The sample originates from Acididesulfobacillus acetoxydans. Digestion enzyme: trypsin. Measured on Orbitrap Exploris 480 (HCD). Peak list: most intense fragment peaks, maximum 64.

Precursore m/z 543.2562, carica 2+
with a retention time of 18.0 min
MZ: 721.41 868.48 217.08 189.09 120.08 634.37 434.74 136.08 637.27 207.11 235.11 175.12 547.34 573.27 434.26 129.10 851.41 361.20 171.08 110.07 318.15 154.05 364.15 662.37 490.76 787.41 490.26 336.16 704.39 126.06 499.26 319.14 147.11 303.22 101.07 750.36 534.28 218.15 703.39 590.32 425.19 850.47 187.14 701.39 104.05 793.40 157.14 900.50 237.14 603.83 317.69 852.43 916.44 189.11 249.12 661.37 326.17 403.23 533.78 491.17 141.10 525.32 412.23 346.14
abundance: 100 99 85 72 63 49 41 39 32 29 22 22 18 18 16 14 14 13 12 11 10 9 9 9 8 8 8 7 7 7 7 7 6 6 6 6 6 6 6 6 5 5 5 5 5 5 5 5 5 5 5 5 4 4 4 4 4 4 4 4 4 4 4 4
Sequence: YATLPDMM(ox)K [0.50] or YATLPDM(ox)MK [0.45]
The peaks do not settle the modification site.
Ion assignments, assuming the first: 147.11 [y1], 425.19 [y3], 637.27 [y5], 319.14 [y5++], 750.36 [y6], 851.41 [y7], 235.11 [b2], 336.16 [b3], 129.10 [y1-H2O], 573.27 [y5-CH4SO], 787.41 [y7-CH4SO], 318.15 [b3-H2O], 207.11 [a2], 104.05 [imm(M)], 136.08 [imm(Y)]